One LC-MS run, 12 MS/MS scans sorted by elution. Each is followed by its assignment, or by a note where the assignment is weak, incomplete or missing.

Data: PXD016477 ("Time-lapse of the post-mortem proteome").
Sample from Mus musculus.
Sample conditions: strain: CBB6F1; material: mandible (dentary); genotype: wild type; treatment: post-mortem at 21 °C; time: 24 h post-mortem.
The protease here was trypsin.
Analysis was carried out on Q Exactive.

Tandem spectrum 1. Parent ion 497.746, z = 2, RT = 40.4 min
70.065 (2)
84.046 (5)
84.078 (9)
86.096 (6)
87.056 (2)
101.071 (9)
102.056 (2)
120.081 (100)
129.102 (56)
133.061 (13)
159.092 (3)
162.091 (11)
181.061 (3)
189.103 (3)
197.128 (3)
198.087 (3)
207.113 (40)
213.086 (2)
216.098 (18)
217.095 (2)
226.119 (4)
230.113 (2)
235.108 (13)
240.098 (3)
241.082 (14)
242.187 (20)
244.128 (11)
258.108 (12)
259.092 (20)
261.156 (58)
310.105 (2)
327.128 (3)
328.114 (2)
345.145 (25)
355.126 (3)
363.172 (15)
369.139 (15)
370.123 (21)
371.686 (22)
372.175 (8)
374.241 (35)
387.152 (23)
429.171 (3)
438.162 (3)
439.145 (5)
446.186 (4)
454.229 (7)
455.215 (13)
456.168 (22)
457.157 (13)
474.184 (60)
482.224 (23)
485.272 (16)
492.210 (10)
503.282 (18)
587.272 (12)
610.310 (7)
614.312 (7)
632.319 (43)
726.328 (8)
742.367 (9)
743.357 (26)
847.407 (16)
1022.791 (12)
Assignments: 133.061 = y1 +N | 261.156 = y2 +K | 374.241 = y3 +I | 503.282 = y4 +E | 632.319 = y5 +E | 847.407 = y7 +SQ | 235.108 = b2 +FS | 363.172 = b3 +Q | 492.210 = b4 +E | 244.128 = y2-NH3 | 485.272 = y4-H2O | 614.312 = y5-H2O | 742.367 = y6-H2O | 743.357 = y6-NH3 | 371.686 = y6-H2O(2+) | 217.095 = b2-H2O | 207.113 = a2 | 198.087 = int SQ-H2O | 216.098 = int SQ | 230.113 = int QE-CO | 240.098 = int QE-H2O | 241.082 = int EE-H2O | 242.187 = int IK | 258.108 = int QE | 259.092 = int EE | 369.139 = int QEE-H2O | 372.175 = int EEI | 387.152 = int QEE | 474.184 = int SQEE | 86.096 = imm L/I | 87.056 = imm N | 101.071 = imm Q | 102.056 = imm E | 120.081 = imm F
Candidate peptides:
* FSQEEIKN (99%)
Monoisotopic mass: 993.4767 Da; Order taken from the database: none

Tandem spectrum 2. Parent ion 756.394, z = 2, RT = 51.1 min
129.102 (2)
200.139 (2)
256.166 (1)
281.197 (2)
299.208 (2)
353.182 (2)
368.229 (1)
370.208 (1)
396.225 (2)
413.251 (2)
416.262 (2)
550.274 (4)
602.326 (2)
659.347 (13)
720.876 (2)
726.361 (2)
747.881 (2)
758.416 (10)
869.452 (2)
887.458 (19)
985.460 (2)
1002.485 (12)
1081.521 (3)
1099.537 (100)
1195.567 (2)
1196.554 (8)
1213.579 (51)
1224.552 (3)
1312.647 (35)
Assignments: 416.262 = y4 | 602.326 = y6 +GE | 659.347 = y7 +G | 758.416 = y8 +V | 887.458 = y9 +E | 1002.485 = y10 +D | 1099.537 = y11 +P | 550.274 = y11(2+) | 1213.579 = y12 +N | 1312.647 = y13 +V | 720.876 = y14(2+) +K | 200.139 = b2 +AK | 299.208 = b3 +V | 413.251 = b4 +N | 869.452 = y9-H2O | 985.460 = y10-NH3 | 1081.521 = y11-H2O | 1195.567 = y12-H2O | 1196.554 = y12-NH3 | 281.197 = b3-H2O | 396.225 = b4-NH3 | 747.881 = p-NH3(2+)
Candidate peptides:
* AKVNPDEVGGEALGR (99%)
Monoisotopic mass: 1510.7740 Da; Order taken from the database: G10-E11, A12-R15

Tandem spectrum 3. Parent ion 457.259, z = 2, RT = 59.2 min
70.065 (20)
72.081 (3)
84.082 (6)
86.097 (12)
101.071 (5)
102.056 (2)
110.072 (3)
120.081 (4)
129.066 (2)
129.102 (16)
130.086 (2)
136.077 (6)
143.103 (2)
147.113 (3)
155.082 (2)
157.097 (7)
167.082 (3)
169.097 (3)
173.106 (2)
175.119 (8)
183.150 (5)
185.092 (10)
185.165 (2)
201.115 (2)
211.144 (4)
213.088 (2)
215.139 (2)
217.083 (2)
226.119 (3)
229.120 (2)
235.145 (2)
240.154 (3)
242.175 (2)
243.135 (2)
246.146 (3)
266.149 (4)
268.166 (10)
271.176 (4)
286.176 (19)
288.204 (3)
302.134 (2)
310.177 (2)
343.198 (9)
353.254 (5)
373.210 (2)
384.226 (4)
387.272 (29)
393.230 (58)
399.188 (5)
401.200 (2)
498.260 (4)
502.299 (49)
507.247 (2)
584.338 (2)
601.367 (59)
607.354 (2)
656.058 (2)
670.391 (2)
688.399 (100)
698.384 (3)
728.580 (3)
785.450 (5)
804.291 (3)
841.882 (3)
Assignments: 175.119 = y1 +R | 288.204 = y2 +L | 387.272 = y3 +V | 502.299 = y4 +D | 601.367 = y5 +V | 688.399 = y6 +S | 785.450 = y7 +P | 393.230 = y7(2+) | 129.066 = b2 +GA | 226.119 = b3 +P | 271.176 = y2-NH3 | 584.338 = y5-NH3 | 670.391 = y6-H2O | 384.226 = y7-H2O(2+) | 101.071 = a2 | 157.097 = int PS-CO | 167.082 = int PS-H2O | 169.097 = int AP | 185.092 = int PS | 302.134 = int SVD | 399.188 = int PSVD | 401.200 = int SVDV | 498.260 = int PSVDV | 70.065 = imm P | 72.081 = imm V | 86.097 = imm L/I
Candidate peptides:
* GAPSVDVLR (99%)
Monoisotopic mass: 912.5029 Da; From protein: Collagen alpha-2(XI) chain (Col11a2, Q64739); Protein positions: 28-36; Order taken from the database: G1-A2

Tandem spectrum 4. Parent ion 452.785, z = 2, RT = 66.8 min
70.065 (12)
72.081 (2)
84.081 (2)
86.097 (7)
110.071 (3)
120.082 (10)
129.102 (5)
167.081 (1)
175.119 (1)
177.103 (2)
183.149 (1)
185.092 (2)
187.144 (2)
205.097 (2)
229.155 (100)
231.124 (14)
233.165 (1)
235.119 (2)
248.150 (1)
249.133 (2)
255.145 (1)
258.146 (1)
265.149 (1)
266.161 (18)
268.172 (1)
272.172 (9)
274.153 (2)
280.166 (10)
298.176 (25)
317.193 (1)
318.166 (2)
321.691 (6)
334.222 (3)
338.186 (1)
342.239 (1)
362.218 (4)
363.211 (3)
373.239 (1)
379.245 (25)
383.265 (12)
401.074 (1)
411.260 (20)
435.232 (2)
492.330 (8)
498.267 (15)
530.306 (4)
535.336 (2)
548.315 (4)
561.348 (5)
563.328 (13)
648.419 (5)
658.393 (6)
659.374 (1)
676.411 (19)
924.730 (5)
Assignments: 229.155 = y2 +PL | 342.239 = y3 +I | 266.161 = b2 +KH | 363.211 = b3 +P | 563.328 = b5 +SL | 676.411 = b6 +I | 248.150 = b2-H2O | 249.133 = b2-NH3 | 535.336 = a5 | 648.419 = a6 | 167.081 = int PS-H2O | 185.092 = int PS | 235.119 = int HP | 280.166 = int PSL-H2O | 298.176 = int PSL | 411.260 = int PSLI | 435.232 = int HPSL | 70.065 = imm P | 84.081 = imm K-NH3 | 86.097 = imm L/I | 110.071 = imm H
Candidate peptides:
* KHPSLIPL (90%)
Monoisotopic mass: 903.5542 Da; From protein: Cytochrome c oxidase subunit NDUFA4 (Ndufa4, Q62425); Protein positions: 11-18; Order taken from the database: K1-H2, S4-L5, P7-L8

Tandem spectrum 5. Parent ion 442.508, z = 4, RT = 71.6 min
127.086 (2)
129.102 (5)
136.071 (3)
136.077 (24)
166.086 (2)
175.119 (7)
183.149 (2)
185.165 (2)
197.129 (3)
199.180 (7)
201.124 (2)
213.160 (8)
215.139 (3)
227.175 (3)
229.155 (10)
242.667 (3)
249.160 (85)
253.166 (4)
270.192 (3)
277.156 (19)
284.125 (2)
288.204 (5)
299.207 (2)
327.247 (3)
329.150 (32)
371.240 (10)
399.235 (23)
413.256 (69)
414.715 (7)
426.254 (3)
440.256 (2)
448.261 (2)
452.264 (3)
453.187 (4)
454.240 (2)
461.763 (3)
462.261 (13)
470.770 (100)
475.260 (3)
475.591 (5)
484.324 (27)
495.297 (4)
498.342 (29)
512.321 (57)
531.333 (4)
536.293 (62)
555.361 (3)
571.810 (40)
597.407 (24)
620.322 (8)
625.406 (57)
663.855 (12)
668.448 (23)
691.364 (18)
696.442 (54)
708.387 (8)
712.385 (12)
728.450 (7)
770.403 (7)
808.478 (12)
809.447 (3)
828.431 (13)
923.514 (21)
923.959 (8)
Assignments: 175.119 = y1 +R | 288.204 = y2 +L | 498.342 = y4 +PI | 413.256 = y7(2+) +GNR | 470.770 = y8(2+) +N[Deamidated] | 536.293 = y9(2+) +M | 571.810 = y10(2+) +A | 270.192 = b2 +IR | 399.235 = b3 +E | 512.321 = b4 +I | 625.406 = b5 +L | 696.442 = b6 +A | 808.478 = y7-NH3 | 923.514 = y8-NH3 | 462.261 = y8-NH3(2+) | 253.166 = b2-NH3 | 127.086 = b2-NH3(2+) | 495.297 = b4-NH3 | 371.240 = a3 | 484.324 = a4 | 597.407 = a5 | 668.448 = a6 | 199.180 = int IL-CO | 227.175 = int IL
Candidate peptides:
* IREILAMN[Deamidated]GNRPILR (99%)
Monoisotopic mass: 1765.9985 Da; From protein: Adipocyte enhancer-binding protein 1 (Aebp1, Q640N1); Protein positions: 981-995; Order taken from the database: I1-R2, G9-R11, P12-I13

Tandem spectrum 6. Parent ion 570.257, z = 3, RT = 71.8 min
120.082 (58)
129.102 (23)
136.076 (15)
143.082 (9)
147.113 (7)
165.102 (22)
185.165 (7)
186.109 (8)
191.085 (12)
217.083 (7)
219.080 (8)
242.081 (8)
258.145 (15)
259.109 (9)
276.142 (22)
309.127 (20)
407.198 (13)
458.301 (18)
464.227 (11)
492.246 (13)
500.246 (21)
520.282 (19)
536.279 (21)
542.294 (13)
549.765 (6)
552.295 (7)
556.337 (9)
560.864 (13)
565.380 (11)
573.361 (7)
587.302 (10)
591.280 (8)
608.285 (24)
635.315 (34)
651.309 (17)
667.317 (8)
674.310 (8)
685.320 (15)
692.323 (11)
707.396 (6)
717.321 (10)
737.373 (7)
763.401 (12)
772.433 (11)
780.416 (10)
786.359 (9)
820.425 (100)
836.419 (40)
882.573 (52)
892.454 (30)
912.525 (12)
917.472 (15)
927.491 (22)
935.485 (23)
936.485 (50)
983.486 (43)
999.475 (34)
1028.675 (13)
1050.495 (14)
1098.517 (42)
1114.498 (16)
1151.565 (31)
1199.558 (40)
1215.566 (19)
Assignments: 147.113 = y1 +K | 407.198 = y3 +ME | 520.282 = y4 +L | 635.315 = y5 +D | 763.401 = y6 +K | 820.425 = y7 +G | 983.486 = y8 +Y | 492.246 = y8(2+) | 1098.517 = y9 +D | 549.765 = y9(2+) | 1199.558 = y10 +T | 717.321 = b12(2+) | 129.102 = y1-H2O | 258.145 = y2-H2O | 591.280 = y10-H2O(2+) | 259.109 = b2-NH3 | 120.082 = imm F | 136.076 = imm Y
Candidate peptides:
* FQSM[Oxidation]TDYGKDLMEK (99%)
Monoisotopic mass: 1707.7484 Da; From protein: Apolipoprotein A-II (Apoa2, P09813); Protein positions: 38-51; Order taken from the database: F1-M4

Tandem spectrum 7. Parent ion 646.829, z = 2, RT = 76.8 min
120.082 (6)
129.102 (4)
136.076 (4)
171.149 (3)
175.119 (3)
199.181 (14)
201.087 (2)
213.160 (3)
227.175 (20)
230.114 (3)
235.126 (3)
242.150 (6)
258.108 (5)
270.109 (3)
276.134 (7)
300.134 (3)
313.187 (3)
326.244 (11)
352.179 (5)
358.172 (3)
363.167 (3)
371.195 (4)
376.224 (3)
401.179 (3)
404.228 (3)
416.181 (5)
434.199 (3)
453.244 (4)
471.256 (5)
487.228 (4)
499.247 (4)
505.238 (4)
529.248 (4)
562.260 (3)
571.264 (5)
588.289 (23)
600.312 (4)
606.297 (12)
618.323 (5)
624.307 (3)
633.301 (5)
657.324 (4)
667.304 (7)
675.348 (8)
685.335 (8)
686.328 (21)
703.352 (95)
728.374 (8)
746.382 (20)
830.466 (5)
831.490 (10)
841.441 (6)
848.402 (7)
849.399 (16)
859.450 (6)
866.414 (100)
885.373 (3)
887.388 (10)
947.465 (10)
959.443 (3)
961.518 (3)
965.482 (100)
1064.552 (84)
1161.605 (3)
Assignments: 276.134 = b2 +FQ | 363.167 = b3 +S | 434.199 = b4 +A | 505.238 = b5 +A | 618.323 = b6 +I | 675.348 = b7 +G | 746.382 = b8 +A | 859.450 = b9 +L | 416.181 = y4-H2O | 487.228 = b5-H2O | 600.312 = b6-H2O | 657.324 = b7-H2O | 728.374 = b8-H2O | 841.441 = b9-H2O | 120.082 = imm F
Candidate peptides:
* FQSAAIGALQEAS (90%)
Monoisotopic mass: 1291.6408 Da; Order taken from the database: F1-Q2, Q10-S13

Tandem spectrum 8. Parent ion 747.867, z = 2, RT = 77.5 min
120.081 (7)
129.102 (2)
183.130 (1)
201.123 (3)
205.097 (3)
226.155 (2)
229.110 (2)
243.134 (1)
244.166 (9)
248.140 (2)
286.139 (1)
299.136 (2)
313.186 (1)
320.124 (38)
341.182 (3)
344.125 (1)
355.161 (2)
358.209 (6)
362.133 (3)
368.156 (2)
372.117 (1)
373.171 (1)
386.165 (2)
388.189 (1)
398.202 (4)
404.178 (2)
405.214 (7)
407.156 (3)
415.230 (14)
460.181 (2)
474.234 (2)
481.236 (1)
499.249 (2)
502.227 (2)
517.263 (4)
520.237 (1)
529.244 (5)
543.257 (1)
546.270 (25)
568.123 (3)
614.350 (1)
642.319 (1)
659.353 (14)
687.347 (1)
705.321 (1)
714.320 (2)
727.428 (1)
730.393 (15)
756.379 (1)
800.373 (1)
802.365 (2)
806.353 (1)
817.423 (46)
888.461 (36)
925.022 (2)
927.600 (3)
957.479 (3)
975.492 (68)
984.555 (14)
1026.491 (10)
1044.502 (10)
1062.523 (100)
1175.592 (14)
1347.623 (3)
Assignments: 244.166 = y2 +PK | 358.209 = y3 +N | 415.230 = y4 +G | 546.270 = y5 +M | 659.353 = y6 +I | 730.393 = y7 +A | 817.423 = y8 +S | 888.461 = y9 +A | 975.492 = y10 +S | 1062.523 = y11 +S | 205.097 = b2 +FG | 320.124 = b3 +D | 520.237 = b5 +LS | 129.102 = y1-H2O | 226.155 = y2-H2O | 341.182 = y3-NH3 | 398.202 = y4-NH3 | 529.244 = y5-NH3 | 957.479 = y10-H2O | 502.227 = b5-H2O | 201.123 = int LS | 286.139 = int GDL | 373.171 = int GDLS | 120.081 = imm F
Candidate peptides:
* FGDLSSASAIMGNPK (99%)
Monoisotopic mass: 1493.7184 Da; Order taken from the database: F1-G2, P14-K15

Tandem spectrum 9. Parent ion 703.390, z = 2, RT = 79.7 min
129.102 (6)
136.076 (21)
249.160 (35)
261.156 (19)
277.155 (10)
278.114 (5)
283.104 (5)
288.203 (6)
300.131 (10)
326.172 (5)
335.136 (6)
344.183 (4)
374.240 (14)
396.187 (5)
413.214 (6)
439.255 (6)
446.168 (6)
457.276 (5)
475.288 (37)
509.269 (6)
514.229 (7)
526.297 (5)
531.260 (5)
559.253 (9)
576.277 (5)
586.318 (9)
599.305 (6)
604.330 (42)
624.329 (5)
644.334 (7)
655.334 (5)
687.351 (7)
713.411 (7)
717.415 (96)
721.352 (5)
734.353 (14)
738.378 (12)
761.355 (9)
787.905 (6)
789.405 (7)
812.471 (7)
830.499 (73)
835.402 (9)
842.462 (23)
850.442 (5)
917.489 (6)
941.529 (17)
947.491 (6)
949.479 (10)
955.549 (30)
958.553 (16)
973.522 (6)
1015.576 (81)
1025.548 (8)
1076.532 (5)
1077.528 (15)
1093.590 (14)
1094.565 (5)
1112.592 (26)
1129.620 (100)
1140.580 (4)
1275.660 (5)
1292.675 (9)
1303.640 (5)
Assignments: 261.156 = y3 +GGK | 374.240 = y4 +I | 475.288 = y5 +T | 604.330 = y6 +E | 717.415 = y7 +L | 830.499 = y8 +I | 958.553 = y9 +Q | 1015.576 = y10 +G | 1129.620 = y11 +N | 1292.675 = y12 +Y | 277.155 = b2 +LY | 576.277 = b5 +NGQ | 129.102 = y1-H2O | 457.276 = y5-H2O | 586.318 = y6-H2O | 941.529 = y9-NH3 | 1112.592 = y11-NH3 | 1275.660 = y12-NH3 | 559.253 = b5-NH3 | 249.160 = a2 | 278.114 = int YN | 300.131 = int NGQ | 326.172 = int LET-H2O | 335.136 = int YNG | 344.183 = int LET | 413.214 = int NGQI | 136.076 = imm Y
Candidate peptides:
* LYNGQILETIGGK (99%)
Monoisotopic mass: 1404.7613 Da; From protein: Periostin (Postn, Q62009); Protein positions: 445-457; Order taken from the database: G11-K13

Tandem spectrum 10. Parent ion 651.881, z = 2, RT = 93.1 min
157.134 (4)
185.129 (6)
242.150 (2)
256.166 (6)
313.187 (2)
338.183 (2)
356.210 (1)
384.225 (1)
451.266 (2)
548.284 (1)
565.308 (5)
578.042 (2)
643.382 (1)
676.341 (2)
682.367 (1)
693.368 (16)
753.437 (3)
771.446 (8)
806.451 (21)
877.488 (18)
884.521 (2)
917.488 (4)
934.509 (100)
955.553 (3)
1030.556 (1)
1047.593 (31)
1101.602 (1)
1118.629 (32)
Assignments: 338.183 = y2 +RY | 451.266 = y3 +I | 565.308 = y4 +N | 693.368 = y5 +Q | 806.451 = y6 +L | 877.488 = y7 +A | 934.509 = y8 +G | 1047.593 = y9 +L | 1118.629 = y10 +A | 185.129 = b2 +AL | 256.166 = b3 +A | 548.284 = y4-NH3 | 676.341 = y5-NH3 | 917.488 = y8-NH3 | 1101.602 = y10-NH3 | 157.134 = a2 | 242.150 = int LQ | 313.187 = int ALQ
Candidate peptides:
* ALALGALQNIRY (99%)
Monoisotopic mass: 1301.7456 Da; From protein: Collagen alpha-1(XII) chain (Col12a1, Q60847); Protein positions: 2387-2398; Order taken from the database: A1-L2, R11-Y12

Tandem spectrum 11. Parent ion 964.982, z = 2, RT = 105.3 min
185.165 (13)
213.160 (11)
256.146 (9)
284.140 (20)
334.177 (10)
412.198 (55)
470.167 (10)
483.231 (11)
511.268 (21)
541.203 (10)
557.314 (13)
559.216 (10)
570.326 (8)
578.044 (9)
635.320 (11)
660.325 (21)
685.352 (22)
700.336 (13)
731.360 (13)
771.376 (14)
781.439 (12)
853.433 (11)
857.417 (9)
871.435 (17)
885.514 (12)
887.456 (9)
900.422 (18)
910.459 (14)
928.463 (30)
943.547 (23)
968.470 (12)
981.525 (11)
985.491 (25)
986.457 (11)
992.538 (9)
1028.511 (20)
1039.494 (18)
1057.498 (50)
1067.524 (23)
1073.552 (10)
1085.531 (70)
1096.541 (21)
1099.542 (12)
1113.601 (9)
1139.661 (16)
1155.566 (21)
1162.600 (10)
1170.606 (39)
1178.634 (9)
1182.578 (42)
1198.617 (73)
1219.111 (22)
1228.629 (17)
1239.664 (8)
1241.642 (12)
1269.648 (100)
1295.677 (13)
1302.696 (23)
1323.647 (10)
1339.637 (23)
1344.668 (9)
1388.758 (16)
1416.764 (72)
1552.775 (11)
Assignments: 660.325 = y5 | 731.360 = y6 +A | 1344.668 = y12 | 213.160 = b2 +IV | 700.336 = b6 | 771.376 = b7 +A | 900.422 = b8 +E | 1028.511 = b9 +K | 1085.531 = b10 +G | 1198.617 = b11 +I | 1269.648 = b12 +A | 635.320 = b12(2+) | 1552.775 = b14 +PW | 1067.524 = b10-H2O | 185.165 = a2 | 412.198 = int PWQ | 511.268 = int PWQV
Candidate peptides:
* IVEGWDAEKGIAPWQVM (99%)
Monoisotopic mass: 1927.9502 Da; From protein: Prothrombin (F2, P19221); Protein positions: 361-377; Order taken from the database: I1-V2, E3-W5, P13-W14, Q15-M17

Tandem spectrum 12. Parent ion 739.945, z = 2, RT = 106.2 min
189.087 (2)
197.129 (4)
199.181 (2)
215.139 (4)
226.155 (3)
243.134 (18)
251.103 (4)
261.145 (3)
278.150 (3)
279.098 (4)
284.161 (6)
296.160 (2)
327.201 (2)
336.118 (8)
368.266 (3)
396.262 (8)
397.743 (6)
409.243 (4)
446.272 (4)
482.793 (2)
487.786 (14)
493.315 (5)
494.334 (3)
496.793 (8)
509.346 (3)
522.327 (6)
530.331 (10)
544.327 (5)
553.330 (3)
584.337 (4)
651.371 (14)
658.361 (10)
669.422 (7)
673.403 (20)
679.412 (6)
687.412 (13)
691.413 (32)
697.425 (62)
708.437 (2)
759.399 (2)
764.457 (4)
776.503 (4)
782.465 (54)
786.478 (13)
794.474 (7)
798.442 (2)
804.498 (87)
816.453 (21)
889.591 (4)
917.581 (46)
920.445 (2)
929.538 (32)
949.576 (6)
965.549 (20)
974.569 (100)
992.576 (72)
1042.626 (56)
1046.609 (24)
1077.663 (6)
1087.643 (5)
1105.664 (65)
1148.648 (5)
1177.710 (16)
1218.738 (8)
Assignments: none
Candidate peptides: unassigned